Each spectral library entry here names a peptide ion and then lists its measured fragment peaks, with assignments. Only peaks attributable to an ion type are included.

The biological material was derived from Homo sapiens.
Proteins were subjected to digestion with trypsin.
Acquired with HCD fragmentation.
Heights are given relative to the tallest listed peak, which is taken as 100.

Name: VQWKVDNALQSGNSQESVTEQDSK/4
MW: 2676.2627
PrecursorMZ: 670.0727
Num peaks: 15
129.102 47 y(1)-H2O
147.113 13 y(1)
159.092 27 Imm-W
228.135 47 b(2)
234.146 25 y(2)
259.104 16 int(SGN)
349.173 18 y(3)
477.229 28 y(4)
606.279 25 y(5)
707.319 100 y(6)
806.383 28 y(7)
893.418 55 y(8)
941.489 36 b(8)
1022.474 31 y(9)
1054.564 16 b(9)
Certainty: confident